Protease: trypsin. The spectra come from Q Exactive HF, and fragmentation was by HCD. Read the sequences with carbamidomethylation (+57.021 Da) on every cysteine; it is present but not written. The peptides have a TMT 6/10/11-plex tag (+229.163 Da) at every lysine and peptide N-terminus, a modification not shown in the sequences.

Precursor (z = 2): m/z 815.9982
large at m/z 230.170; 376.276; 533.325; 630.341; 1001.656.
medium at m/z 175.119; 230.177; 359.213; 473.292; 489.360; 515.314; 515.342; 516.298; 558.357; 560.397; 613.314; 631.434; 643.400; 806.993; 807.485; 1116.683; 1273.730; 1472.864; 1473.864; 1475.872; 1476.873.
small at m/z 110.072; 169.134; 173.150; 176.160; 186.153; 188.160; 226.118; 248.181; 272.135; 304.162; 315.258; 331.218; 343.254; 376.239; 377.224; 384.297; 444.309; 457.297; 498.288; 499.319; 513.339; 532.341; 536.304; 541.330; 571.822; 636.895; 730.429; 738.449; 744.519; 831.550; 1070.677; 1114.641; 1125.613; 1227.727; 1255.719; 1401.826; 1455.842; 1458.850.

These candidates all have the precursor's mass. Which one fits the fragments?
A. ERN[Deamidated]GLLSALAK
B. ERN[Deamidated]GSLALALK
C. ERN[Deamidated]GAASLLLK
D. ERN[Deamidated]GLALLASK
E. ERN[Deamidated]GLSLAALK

Result: E, ERN[Deamidated]GLSLAALK. Looking at matched b and y ions, we get 12 for A, 13 for B, 10 for C, 9 for D and 15 for E.

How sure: near certain
Explained peaks:
m/z 376.276: y1+
m/z 489.360: y2+
m/z 560.397: y3+
m/z 631.434: y4+
m/z 744.519: y5+
m/z 831.550: y6+
m/z 1001.656: y8+
m/z 1116.683: y9+
m/z 636.895: y10++
m/z 359.213: b1+
m/z 515.314: b2+
m/z 630.341: b3+
m/z 536.304: b8++
m/z 571.822: b9++
m/z 1255.719: b10+
m/z 498.288: b2-NH3+
m/z 613.314: b3-NH3+
m/z 1125.613: b9-NH3+
m/z 331.218: a1+
m/z 1227.727: a10+
m/z 806.993: precursor-H2O++
m/z 807.485: precursor-NH3++
m/z 272.135: int. RN[Deamidated]
m/z 230.170: tag ion